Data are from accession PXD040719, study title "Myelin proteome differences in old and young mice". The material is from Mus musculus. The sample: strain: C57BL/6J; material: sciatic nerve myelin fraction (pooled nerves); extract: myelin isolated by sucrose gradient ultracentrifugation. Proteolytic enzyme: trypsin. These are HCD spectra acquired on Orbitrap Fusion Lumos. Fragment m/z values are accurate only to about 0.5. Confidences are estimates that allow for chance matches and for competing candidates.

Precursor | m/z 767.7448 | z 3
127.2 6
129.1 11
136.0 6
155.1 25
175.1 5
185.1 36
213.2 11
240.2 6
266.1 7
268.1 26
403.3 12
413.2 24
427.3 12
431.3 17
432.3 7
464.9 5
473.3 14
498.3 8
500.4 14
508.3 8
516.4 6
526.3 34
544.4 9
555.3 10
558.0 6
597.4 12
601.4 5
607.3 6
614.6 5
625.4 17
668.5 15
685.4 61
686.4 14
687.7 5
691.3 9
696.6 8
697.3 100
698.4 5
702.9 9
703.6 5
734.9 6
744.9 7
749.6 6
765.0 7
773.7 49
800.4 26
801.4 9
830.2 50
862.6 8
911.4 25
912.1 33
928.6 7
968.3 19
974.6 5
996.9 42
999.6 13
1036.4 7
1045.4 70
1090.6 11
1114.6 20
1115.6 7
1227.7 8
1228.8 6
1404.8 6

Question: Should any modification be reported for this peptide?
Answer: None.

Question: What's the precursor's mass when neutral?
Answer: Take the m/z, subtract 1.00728, multiply what remains by 3, and you get 2300.213 Da.

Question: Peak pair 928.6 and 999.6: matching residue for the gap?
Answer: A gap of 71.0 fits alanine (A), residue mass 71.0.

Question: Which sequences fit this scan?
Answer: VLPGLYLGNFIDAKDPDQLGR - almost certain

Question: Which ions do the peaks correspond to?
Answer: Imm-Y (136.0) | y1+ (175.1) | a2+ (185.1) | b2+ (213.2) | y8++ (464.9) | y4+ (473.3) | y9++ (500.4) | y10++ (558.0) | y11++ (614.6) | b6-H2O+ (625.4) | y6-NH3+ (668.5) | y6+ (685.4) | y6+ M+1 (686.4) | y19+++ (697.3) | y20+++ (734.9) | y13++ (744.9) | y14++ (773.7) | y7+ (800.4) | y7+ M+1 (801.4) | y15++ (830.2) | y16++ or y8-NH3+ (911.4) | y8+ (928.6) | y17++ (968.3) | y18++ (996.9) | y9+ (999.6) | y19++ (1045.4) | y10+ (1114.6) | y10+ M+1 (1115.6) | y11+ (1227.7) | y11+ M+1 (1228.8)